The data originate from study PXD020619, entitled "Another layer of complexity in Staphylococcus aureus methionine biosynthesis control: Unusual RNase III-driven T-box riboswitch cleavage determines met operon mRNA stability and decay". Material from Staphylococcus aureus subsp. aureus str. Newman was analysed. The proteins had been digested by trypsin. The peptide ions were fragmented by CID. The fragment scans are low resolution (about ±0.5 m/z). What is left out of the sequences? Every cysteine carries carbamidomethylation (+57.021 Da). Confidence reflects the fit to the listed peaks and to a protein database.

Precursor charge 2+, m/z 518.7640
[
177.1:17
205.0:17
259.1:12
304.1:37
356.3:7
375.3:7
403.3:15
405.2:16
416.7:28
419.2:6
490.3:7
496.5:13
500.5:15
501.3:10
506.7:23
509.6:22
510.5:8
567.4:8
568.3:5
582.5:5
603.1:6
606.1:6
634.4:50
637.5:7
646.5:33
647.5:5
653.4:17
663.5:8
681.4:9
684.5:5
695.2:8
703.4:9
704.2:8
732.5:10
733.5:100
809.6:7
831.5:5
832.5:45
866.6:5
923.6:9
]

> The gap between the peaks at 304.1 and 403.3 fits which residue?
The match is valine (V): gap 99.2, residue mass 99.1.

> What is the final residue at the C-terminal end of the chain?
That is lysine (K).

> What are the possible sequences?
GFVVDYSNK(+8)
ID confidence: 99%
Other possibilities: none found

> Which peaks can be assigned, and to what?
733.5: y(6)+ | 634.4: y(5)+ | 832.5: y(7)+ | 304.1: b(3)+ | 416.7: y(7)++ | 509.6: prec-H2O++ | 177.1: a(2)+ | 205.0: b(2)+ | 653.4: a(6)+ | 403.3: b(4)+ | 681.4: b(6)+ | 663.5: b(6)-H2O+ | 356.3: y(3)+ | 375.3: a(4)+

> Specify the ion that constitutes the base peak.
It is y(6)+ at m/z 733.5: the last 6 residues (VDYSNK), charge 1+.

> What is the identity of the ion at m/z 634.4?
m/z 634.4 is identified as y(5)+, representing the last 5 residues (DYSNK), charge 1+.

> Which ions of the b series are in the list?
b2, b3, b4 and b6.

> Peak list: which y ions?
y3, y5, y6 and y7.